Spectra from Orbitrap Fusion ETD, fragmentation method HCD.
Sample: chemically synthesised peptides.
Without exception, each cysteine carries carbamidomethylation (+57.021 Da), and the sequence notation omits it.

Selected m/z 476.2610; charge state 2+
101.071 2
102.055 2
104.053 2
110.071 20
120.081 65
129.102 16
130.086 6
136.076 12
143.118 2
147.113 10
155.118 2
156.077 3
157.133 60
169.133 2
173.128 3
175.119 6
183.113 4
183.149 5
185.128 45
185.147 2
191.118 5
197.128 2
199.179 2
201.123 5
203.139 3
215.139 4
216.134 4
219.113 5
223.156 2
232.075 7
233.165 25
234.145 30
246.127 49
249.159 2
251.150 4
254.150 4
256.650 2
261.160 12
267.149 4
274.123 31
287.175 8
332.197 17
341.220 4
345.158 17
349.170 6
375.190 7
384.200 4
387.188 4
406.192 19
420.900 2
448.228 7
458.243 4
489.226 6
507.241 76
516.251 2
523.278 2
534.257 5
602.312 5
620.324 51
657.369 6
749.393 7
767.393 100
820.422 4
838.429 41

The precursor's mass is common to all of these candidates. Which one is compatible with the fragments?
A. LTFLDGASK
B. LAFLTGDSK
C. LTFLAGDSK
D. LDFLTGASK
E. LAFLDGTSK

Answer: B

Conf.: confident
Assigned peaks: 120.081 = immonium F | 129.102 = y1-H2O | 130.086 = y1-NH3 | 147.113 = y1 | 157.133 = a2 | 185.128 = b2 | 191.118 = int AF-CO | 197.128 = int LT-H2O | 215.139 = int LT | 216.134 = y2-H2O | 219.113 = int AF | 233.165 = int FL-CO | 234.145 = y2 | 261.160 = int FL | 332.197 = b3 | 349.170 = y3 | 384.200 = y7 2+ | 387.188 = int LTGD | 406.192 = y4 | 489.226 = y5-H2O | 507.241 = y5 | 602.312 = y6-H2O | 620.324 = y6 | 767.393 = y7 | 820.422 = y8-H2O | 838.429 = y8